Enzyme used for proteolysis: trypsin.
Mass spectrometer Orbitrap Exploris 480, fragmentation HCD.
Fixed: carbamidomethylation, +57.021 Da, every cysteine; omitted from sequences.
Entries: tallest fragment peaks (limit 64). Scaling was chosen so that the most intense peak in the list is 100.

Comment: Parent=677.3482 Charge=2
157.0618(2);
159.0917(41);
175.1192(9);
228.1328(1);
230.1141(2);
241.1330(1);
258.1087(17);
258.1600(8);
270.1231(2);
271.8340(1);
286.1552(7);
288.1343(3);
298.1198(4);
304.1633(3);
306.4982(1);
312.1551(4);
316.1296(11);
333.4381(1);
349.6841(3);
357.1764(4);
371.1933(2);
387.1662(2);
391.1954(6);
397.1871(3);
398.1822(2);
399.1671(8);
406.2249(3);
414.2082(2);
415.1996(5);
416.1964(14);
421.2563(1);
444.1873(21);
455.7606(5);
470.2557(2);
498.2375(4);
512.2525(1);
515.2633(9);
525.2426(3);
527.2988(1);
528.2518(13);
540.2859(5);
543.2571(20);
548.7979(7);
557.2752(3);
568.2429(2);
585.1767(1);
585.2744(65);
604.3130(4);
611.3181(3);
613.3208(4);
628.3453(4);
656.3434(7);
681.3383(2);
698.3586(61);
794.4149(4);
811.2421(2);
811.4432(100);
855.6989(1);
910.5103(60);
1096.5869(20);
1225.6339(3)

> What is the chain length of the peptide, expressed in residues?
The peptide has 12 residues.

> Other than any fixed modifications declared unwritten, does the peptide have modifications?
The answer is no.

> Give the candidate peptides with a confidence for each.
GAEWVILGHSER
Estimated probability: 99%
Close rivals: nothing close

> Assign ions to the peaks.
{"Imm-W": 159.0917, "y1": 175.1192, "a3": 230.1141, "b3": 258.1087, "y2-18": 286.1552, "int. EW-28": 288.1343, "int. EW-18": 298.1198, "y2": 304.1633, "int. EW": 316.1296, "y6(2+)": 349.6841, "int. AEW": 387.1662, "y3": 391.1954, "int. EWV-18": 397.1871, "y7(2+)": 406.2249, "int. EWV": 415.1996, "a4": 416.1964, "int. ILGH": 421.2563, "b4": 444.1873, "y8(2+)": 455.7606, "a5": 515.2633, "b5-18": 525.2426, "y4": 528.2518, "y9-17(2+)": 540.2859, "b5": 543.2571, "y9(2+)": 548.7979, "y5-17": 568.2429, "y5": 585.2744, "y10-18(2+)": 604.3130, "y10(2+)": 613.3208, "a6": 628.3453, "b6": 656.3434, "y6-17": 681.3383, "y6": 698.3586, "y7-17": 794.4149, "y7": 811.4432, "y8": 910.5103, "y9": 1096.5869, "y10": 1225.6339}

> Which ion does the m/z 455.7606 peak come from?
m/z 455.7606 is due to y8(2+), that is, the last 8 residues (VILGHSER), charge 2+.

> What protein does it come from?
Triosephosphate isomerase (RvY_15542-1, A0A1D1VWH4, Ramazzottius varieornatus), residues 88 to 99.

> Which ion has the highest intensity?
The peak at m/z 811.4432 is assigned to y7, which represents the last 7 residues (ILGHSER), charge 1+.